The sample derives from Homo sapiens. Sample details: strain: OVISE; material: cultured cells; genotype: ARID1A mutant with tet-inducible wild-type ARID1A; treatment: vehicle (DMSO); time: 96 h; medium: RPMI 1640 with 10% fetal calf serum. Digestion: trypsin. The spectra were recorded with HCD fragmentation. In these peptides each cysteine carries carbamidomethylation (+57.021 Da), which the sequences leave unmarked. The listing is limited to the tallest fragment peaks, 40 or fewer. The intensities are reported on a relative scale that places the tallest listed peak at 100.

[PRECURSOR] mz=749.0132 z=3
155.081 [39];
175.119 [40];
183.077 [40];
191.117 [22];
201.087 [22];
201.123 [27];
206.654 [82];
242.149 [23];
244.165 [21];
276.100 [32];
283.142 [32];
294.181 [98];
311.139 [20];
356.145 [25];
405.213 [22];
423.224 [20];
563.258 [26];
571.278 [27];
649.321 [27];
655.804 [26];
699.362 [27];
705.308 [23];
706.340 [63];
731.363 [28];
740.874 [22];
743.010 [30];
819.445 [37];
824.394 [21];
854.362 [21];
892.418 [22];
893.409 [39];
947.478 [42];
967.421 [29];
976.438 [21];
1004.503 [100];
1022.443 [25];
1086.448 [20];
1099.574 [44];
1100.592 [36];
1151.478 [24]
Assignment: (+42.01)-ASFNHFDKDHGGALGPEEFK (highly likely, 90%)
Modified residues: acetylation on the N-terminus | Formula: C101H141N27O32 | Calculated mass: 2244.0236 Da | Bonds covered: 9 of 19 | From protein: Alpha-actinin-4 (ACTN4, O43707) | Location: 772-791 | Measured neutral mass: 2244.018 Da | Residues the ladder does not order: A1-S2, F3-N4, H5-D9, G12-L14, P16-E17, F19-K20
Matched peaks: 1004.503 (y10), 294.181 (y2), 706.340 (y6), 947.478 (y9), 183.077 (b2-H2O), 155.081 (int. GP), 743.010 (parent-H2O+++), 967.421 (b18-H2O++), 571.278 (y11++), 649.321 (y5), 356.145 (int. PEE), 242.149 (int. GAL), 405.213 (y3-H2O), 892.418 (y16++), 201.087 (b2), 976.438 (b18++), 423.224 (y3), 1086.448 (b9-H2O)